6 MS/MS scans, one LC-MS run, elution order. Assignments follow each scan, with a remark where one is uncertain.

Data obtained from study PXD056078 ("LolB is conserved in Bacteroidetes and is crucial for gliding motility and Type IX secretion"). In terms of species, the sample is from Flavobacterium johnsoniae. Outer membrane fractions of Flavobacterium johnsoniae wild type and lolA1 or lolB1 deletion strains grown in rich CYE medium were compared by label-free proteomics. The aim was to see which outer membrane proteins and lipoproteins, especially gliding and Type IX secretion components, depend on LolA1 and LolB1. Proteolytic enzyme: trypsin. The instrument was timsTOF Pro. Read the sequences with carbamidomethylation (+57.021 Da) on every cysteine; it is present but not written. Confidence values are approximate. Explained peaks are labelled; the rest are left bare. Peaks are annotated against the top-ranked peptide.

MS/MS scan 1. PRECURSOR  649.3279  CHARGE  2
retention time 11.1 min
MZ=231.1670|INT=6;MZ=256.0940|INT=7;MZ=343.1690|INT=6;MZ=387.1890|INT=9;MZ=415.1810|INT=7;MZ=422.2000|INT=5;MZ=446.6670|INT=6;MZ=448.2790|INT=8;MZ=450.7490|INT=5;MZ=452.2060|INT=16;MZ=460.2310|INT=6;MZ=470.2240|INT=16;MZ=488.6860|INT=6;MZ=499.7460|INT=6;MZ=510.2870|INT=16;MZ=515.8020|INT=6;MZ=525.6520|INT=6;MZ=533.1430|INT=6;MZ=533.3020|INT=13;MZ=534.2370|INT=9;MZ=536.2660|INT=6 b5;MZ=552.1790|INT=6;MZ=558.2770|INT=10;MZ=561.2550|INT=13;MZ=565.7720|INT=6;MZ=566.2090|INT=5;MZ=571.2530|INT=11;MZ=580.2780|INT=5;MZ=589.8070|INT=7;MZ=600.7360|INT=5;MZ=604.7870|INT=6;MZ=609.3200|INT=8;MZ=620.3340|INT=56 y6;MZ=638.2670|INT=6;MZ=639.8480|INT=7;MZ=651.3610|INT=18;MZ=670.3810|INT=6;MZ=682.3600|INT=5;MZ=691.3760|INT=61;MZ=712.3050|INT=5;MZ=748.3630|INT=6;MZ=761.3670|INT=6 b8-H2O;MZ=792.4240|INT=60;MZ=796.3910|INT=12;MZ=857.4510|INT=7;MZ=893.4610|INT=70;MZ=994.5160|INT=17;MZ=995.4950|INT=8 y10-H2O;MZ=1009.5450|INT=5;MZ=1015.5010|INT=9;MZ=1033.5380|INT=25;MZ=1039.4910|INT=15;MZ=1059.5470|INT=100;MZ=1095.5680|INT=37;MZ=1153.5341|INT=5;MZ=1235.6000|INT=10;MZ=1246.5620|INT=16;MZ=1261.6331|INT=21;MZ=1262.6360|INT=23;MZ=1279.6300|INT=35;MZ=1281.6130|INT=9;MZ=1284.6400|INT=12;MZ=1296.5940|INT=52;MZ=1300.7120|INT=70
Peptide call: NGLNHAATISGDK
How sure: 60%
Other candidates: other (prob. 40%)
Neutral mass: 1296.641 Da

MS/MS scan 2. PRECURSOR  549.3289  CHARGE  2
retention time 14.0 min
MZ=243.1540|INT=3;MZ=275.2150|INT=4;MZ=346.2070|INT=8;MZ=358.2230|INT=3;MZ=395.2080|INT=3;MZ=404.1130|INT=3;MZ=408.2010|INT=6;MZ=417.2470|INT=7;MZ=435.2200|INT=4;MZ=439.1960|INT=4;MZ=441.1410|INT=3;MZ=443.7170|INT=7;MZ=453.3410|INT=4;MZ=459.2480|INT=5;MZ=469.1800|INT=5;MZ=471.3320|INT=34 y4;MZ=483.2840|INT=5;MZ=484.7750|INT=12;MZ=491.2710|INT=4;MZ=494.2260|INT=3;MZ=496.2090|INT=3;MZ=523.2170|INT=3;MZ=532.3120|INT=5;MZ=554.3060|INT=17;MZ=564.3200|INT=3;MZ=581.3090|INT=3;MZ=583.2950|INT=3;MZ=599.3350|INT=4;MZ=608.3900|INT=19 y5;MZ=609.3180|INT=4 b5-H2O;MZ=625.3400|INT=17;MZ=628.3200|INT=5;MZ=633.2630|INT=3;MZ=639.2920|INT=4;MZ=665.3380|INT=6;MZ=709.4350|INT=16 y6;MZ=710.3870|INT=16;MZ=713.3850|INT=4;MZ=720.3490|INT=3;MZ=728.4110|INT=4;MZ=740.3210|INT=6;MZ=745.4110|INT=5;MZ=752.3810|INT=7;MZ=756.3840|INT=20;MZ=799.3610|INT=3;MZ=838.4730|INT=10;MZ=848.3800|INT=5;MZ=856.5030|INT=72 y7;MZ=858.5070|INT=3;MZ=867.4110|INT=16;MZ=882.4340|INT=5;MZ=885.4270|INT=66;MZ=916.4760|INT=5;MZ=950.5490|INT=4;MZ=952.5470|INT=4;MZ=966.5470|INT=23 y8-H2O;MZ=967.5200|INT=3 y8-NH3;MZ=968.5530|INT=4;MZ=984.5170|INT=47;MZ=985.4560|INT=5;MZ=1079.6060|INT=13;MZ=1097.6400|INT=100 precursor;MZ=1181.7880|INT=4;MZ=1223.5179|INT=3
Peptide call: LQFTHPVKK
How sure: 99%
Molecular formula: C52H84N14O12
Calculated monoisotopic mass: 1096.6393 Da
Matched intensity: 39%
Bond coverage: 4 of 8
Neutral mass: 1096.643 Da

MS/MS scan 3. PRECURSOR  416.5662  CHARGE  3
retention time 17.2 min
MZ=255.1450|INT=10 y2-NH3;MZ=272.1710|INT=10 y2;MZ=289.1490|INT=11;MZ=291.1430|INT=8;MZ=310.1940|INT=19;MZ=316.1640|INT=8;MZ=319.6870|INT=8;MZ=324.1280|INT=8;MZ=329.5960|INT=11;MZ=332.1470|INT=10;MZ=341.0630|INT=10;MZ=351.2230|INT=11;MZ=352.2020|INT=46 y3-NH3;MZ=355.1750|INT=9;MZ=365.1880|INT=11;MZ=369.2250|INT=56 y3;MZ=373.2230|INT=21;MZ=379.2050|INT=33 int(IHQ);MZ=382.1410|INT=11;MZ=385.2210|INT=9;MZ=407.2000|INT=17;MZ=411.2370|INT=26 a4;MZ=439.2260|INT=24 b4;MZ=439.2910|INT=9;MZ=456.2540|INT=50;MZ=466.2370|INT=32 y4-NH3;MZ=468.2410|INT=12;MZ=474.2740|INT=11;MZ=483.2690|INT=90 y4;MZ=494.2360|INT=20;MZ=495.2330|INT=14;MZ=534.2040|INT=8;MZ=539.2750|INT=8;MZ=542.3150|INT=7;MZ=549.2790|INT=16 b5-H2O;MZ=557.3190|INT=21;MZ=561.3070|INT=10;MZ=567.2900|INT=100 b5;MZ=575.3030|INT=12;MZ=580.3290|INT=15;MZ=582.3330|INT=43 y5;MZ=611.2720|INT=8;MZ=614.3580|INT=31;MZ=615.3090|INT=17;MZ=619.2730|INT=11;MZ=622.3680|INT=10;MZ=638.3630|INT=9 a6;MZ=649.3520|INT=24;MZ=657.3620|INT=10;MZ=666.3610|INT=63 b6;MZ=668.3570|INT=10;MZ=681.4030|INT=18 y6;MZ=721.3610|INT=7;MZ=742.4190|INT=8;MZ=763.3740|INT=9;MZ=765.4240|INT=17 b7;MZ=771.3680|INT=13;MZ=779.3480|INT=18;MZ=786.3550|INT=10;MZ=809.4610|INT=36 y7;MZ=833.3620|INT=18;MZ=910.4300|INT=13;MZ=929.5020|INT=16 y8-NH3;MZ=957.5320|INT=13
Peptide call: STIHQVVNPPR
How sure: 99%
Molecular formula: C54H90N18O16
Calculated monoisotopic mass: 1246.6782 Da
Matched intensity: 52%
Bond coverage: 6 of 10
Neutral mass: 1246.677 Da

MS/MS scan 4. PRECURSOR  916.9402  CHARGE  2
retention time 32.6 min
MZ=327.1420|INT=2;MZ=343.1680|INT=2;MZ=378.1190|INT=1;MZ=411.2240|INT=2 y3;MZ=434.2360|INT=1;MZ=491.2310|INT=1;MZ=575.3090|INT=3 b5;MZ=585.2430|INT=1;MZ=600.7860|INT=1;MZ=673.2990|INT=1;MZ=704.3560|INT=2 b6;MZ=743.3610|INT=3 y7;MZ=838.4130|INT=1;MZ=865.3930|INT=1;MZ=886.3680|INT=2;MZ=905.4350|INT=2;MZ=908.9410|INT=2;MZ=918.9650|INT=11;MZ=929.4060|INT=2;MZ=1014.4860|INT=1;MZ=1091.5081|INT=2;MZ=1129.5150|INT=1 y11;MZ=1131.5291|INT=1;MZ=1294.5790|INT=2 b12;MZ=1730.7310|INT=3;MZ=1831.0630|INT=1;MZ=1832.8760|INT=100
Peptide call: LKDAFEEAGEGFGATYK
How sure: 90%
Molecular formula: C83H121N19O28
Calculated monoisotopic mass: 1831.8628 Da
Matched intensity: 8%
Bond coverage: 5 of 16
Neutral mass: 1831.866 Da

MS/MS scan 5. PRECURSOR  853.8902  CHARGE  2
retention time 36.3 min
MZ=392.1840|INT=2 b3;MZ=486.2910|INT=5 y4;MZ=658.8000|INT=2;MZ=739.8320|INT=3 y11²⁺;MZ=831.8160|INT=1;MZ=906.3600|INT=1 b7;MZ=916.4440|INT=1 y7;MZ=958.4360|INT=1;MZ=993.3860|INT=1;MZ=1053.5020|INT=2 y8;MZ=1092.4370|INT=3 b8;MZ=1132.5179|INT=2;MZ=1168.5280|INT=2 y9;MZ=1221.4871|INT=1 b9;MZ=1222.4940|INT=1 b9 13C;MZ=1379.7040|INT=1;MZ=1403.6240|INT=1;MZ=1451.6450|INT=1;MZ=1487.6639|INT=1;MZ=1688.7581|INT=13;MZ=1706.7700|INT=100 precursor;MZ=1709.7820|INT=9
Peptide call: EVYFDHDWEPIEK
How sure: 90%
Molecular formula: C80H107N17O25
Calculated monoisotopic mass: 1705.7624 Da
Matched intensity: 78%
Bond coverage: 8 of 12
Protein match: Biosynthetic peptidoglycan transglycosylase (mtgA, A0A1M5TH98)
Position in protein: 80-92
Neutral mass: 1705.766 Da

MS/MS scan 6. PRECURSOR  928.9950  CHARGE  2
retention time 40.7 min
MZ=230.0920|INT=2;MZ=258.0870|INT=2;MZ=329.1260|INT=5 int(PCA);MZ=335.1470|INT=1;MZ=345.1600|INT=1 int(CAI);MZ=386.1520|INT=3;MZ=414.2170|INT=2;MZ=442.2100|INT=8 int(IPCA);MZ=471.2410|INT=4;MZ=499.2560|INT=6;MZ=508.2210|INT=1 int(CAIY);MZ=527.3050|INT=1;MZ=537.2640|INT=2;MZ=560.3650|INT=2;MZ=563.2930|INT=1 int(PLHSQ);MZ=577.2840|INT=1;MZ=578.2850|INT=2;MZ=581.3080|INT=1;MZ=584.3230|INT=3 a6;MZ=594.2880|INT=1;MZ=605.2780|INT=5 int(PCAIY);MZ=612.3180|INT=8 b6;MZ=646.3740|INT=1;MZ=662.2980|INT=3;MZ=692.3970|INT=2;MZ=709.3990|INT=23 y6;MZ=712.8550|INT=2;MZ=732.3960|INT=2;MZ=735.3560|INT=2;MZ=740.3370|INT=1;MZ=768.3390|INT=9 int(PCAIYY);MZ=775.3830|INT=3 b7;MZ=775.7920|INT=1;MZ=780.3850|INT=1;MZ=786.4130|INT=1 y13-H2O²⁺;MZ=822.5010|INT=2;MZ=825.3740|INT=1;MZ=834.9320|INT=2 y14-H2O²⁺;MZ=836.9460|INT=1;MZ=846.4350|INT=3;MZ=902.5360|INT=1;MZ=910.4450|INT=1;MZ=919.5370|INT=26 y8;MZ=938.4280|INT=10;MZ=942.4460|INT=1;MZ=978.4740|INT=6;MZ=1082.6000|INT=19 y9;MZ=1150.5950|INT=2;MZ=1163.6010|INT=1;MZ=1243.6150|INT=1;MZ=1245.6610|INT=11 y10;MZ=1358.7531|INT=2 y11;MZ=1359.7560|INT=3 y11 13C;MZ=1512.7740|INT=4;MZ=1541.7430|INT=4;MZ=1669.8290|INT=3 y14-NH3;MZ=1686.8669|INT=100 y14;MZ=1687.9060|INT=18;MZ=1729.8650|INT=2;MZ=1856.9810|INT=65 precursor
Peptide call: GIPCAIYYPIPLHSQK
How sure: 90%
Molecular formula: C87H133N21O22S
Calculated monoisotopic mass: 1855.9655 Da
Matched intensity: 74%
Bond coverage: 6 of 15
Neutral mass: 1855.975 Da